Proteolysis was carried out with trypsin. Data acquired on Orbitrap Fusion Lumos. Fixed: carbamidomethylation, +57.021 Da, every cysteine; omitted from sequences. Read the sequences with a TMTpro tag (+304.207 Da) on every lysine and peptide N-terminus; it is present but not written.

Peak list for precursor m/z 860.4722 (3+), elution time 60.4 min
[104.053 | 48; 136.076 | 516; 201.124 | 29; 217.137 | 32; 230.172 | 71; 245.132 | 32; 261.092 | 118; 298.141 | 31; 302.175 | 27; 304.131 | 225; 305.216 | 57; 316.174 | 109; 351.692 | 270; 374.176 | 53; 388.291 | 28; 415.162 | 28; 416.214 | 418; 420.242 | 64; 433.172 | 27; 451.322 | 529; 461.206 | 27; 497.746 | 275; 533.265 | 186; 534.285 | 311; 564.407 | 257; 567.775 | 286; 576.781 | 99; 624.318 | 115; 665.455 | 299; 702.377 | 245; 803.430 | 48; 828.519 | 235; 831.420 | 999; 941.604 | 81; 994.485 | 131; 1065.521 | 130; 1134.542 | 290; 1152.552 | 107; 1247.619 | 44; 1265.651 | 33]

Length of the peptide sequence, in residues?
17 residues in total.

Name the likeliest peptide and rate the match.
DNPAEYASLMEILYTLK
Confidence in the match: confident

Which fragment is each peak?
mz,ion
831.420,b5
451.322,y1
136.076,imm Y
534.285,b2
665.455,y3
1134.542,b8-H2O
564.407,y2
702.377,b4
828.519,y4
994.485,b6
1065.521,b7
261.092,internal ME
1152.552,b8
941.604,y5
420.242,b1
305.216,intact tag
374.176,internal LME
104.053,imm M
803.430,a5
1247.619,b9-H2O
217.137,internal LM-CO
245.132,internal LM
298.141,internal PAE
201.124,internal SL
461.206,internal PAEY

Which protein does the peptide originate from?
Conserved oligomeric Golgi complex subunit 7 (Cog7, Q3UM29), residues 538 to 554.

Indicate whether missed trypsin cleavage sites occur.
Zero missed sites.

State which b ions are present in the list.
b1, b2, b4, b5, b6, b7 and b8.